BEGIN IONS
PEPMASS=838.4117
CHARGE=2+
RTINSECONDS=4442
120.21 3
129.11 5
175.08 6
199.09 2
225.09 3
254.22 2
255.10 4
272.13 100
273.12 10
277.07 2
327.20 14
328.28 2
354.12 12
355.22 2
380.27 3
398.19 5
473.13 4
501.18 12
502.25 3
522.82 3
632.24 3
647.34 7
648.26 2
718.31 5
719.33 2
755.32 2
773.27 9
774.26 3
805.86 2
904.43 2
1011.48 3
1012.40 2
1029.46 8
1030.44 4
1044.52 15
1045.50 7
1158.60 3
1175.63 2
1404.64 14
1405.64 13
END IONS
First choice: (-17.03)-QIEFMPTKAPYDPR, 99%
Modified residues: cyclisation to pyroglutamate on the N-terminus; Molecular formula: C77H114N18O22S; Calculated mass: 1674.8076 Da; Precursor error: +0.8 ppm; Share of listed intensity explained: 79%; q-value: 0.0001; Protein: acetyl-CoA carboxylase (LOC108715603, A0A1L8HZX3); Protein's organism: Xenopus laevis; Measured neutral mass: 1674.809 Da
Ions assigned:
* 272.13 = y2+
* 1044.52 = y9+
* 1404.64 = b12+
* 1405.64 = b12+ M+1
* 501.18 = b4+
* 354.12 = b3+
* 1029.46 = b9+
* 647.34 = y5+
* 1045.50 = y9+ M+1
* 175.08 = y1+
* 718.31 = y6+
* 255.10 = y2-NH3+
* 1030.44 = b9+ M+1
* 473.13 = a4+
* 502.25 = b4+ M+1
* 1158.60 = y10-NH3+
* 225.09 = b2+
* 632.24 = b5+
* 120.21 = imm F
* 1011.48 = b9-H2O+
* 522.82 = y9++
* 254.22 = y2-H2O+
* 1175.63 = y10+
* 719.33 = y6+ M+1
* 355.22 = b3+ M+1
* 648.26 = y5+ M+1

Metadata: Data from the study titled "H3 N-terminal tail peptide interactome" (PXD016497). In terms of species, the sample is from Xenopus laevis. Sample conditions: material: egg extract; extract: biotinylated H3.3 N-terminal tail peptide pull-down, streptavidin beads. The protease here was trypsin. The measurements used Orbitrap Fusion as the mass spectrometer and HCD for fragmentation. The fragment scans are low resolution (about ±0.5 m/z).